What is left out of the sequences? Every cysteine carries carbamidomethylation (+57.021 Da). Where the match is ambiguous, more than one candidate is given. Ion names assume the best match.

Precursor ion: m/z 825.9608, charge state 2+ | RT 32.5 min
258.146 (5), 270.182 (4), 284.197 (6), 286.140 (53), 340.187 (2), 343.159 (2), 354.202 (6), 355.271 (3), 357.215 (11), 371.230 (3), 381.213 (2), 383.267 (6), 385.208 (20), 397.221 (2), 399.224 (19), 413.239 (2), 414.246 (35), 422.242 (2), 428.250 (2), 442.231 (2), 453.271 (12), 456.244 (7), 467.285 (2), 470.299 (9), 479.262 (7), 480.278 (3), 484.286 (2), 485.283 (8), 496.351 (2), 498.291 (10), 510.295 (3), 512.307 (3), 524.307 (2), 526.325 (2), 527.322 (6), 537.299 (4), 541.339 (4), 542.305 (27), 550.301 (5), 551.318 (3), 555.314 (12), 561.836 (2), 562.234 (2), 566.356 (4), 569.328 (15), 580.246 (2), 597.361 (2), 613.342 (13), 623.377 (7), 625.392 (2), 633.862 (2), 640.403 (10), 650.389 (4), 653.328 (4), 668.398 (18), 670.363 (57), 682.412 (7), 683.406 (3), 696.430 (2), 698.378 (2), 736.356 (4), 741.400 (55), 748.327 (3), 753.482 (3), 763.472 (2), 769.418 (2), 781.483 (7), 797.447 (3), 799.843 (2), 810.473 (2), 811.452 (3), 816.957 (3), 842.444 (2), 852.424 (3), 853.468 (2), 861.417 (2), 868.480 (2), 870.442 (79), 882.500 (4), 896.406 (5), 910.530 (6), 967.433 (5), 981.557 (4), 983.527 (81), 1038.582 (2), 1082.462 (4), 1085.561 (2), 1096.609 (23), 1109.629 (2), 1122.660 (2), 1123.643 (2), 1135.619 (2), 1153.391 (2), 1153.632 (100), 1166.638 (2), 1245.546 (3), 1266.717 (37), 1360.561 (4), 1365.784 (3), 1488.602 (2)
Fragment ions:
258.146	a3
270.182	int(VLG)
284.197	int(LGL)
286.140	b3
357.215	a4
383.267	int(VLGL)
385.208	b4
397.221	y4-NH3
399.224	int(GEVL)
413.239	int(GLLE)
414.246	y4
470.299	a5
480.278	b5-H2O
485.283	y5
498.291	b5
527.322	a6
537.299	b6-H2O
542.305	y6
555.314	b6
613.342	y7
633.862	y14^2+
640.403	a7
650.389	b7-H2O
668.398	b7
670.363	y8
741.400	y9
753.482	a8
763.472	b8-H2O
781.483	b8
816.957	p-H2O^2+
852.424	y10-H2O
870.442	y10
910.530	b9
981.557	b10
983.527	y11
1038.582	b11
1096.609	y12
1109.629	b12
1135.619	y13-H2O
1153.632	y13
1166.638	b13
1266.717	y14
1365.784	y15
Call: VGEVLGLLEAGAGAPAAR, probability 90%
PTMs: none | Chemical formula: C72H123N21O23 | Precursor error: -1.8 ppm | Share of listed intensity explained: 80% | Bond coverage: 12 of 17 | Observed mass: 1649.907 Da
Probably mixed in: FAMETPALQQDYDACWAGFQK (3+, m/z 826.37): y3 422.242, y4 479.262, y5 550.301, b5 580.246, b8 861.417, y7 896.406, y11 1360.561

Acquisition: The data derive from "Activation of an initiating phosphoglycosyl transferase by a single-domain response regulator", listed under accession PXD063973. The biological material was derived from Myxococcus xanthus DK 1622. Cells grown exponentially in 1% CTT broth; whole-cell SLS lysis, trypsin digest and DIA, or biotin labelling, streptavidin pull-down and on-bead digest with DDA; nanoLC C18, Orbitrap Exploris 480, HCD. The sample: strain: DK1622 background; material: cells. Digestion was done with trypsin. The peptide ions were fragmented by HCD; the mass spectrometer was Orbitrap Exploris 480.